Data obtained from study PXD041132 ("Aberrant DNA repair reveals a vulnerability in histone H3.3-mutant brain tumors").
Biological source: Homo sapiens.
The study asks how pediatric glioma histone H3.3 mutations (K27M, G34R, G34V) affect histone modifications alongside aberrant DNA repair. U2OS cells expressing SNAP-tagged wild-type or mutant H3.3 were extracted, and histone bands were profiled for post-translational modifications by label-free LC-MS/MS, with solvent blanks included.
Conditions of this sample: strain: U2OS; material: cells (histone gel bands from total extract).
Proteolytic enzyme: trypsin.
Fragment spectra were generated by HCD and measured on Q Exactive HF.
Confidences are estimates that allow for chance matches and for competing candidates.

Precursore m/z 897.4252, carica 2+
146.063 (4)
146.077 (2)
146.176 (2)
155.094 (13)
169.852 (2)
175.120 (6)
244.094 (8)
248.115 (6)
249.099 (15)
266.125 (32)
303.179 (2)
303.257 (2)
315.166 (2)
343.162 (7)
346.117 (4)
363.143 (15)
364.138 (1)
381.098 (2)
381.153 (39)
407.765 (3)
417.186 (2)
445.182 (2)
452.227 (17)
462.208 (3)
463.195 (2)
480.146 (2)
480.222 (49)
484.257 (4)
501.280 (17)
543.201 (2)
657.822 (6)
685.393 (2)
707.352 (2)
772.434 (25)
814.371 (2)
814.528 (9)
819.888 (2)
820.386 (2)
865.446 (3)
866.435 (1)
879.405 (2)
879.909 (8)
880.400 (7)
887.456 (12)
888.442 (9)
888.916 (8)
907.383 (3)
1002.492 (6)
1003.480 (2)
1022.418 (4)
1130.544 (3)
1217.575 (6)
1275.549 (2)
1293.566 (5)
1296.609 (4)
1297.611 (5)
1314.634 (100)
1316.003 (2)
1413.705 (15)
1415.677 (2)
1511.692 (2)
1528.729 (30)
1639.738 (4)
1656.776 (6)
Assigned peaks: 175.12 = y1 | 244.09 = internal QD | 248.12 = b2-H2O | 249.10 = b2-NH3 | 266.13 = b2 | 303.18 = y2 | 343.16 = internal QDV | 363.14 = b3-H2O | 381.15 = b3 | 452.23 = a4 | 462.21 = b4-H2O | 463.20 = b4-NH3 | 480.22 = b4 | 484.26 = y4-NH3 | 501.28 = y4 | 657.82 = y11^2 | 685.39 = y5 | 707.35 = y12^2 | 772.43 = y6 | 819.89 = y14-H2O^2 | 820.39 = y14-NH3^2 | 887.46 = y7 | 888.92 = precursor-NH3^2 | 907.38 = b8 | 1002.49 = y8 | 1022.42 = b9 | 1130.54 = y9 | 1217.58 = y10 | 1275.55 = b11-H2O | 1293.57 = b11 | 1296.61 = y11-H2O | 1297.61 = y11-NH3 | 1314.63 = y11 | 1413.71 = y12 | 1511.69 = y13-NH3 | 1528.73 = y13 | 1639.74 = y14-NH3 | 1656.78 = y14
Candidates, best first:
1) HQDVPSQDDSK(prop)PTQR (prob. 0.90)
Error: +1.0 ppm
Matched intensity: 84%
Protein's organism: Homo sapiens
Measured neutral mass: 1792.836 Da
Residues whose order the peaks leave open: P12-T13